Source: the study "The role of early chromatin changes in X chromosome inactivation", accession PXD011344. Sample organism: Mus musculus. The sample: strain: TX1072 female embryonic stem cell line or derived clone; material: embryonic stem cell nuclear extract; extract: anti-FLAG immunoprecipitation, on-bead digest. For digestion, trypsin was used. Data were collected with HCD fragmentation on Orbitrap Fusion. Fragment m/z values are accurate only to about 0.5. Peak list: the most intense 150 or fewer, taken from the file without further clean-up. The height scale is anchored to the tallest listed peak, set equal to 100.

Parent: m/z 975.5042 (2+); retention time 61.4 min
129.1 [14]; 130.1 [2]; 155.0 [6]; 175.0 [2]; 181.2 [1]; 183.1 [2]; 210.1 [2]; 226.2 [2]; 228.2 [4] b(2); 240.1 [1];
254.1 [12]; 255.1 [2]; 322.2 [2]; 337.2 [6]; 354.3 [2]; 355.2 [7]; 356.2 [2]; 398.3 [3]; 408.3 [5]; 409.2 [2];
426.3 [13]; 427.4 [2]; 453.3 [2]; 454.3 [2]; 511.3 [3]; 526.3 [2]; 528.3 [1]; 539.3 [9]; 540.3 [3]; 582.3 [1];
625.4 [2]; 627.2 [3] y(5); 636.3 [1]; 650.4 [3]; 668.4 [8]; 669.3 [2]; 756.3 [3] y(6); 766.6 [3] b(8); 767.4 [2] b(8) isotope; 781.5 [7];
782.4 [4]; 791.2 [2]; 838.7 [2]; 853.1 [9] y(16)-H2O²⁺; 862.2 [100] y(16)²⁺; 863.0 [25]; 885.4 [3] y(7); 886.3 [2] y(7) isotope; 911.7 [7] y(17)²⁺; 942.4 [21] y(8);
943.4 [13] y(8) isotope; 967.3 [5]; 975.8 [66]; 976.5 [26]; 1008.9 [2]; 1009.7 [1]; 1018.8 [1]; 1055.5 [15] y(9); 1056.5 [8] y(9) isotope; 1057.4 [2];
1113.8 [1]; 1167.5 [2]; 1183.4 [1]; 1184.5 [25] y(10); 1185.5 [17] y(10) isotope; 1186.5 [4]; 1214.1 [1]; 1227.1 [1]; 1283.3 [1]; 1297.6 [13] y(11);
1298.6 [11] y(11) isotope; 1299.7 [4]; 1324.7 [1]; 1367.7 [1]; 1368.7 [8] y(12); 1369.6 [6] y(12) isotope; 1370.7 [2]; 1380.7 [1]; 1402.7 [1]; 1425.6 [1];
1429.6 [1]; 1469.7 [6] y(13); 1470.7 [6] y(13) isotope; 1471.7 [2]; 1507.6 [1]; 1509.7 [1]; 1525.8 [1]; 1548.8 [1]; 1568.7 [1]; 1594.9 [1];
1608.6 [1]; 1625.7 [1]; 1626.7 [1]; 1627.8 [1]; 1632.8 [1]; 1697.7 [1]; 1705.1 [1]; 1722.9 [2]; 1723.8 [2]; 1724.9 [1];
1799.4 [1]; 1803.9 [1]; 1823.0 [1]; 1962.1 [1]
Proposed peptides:
1. KVPGVTAIELGEETCTFR - 99%
Modified residues: none
Formula: C85H140N22O28S
Error: +0.5 ppm
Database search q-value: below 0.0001
Organism: Mus musculus
Observed mass: 1948.994 Da
Order not shown by the fragments: P3-V5, T14-R18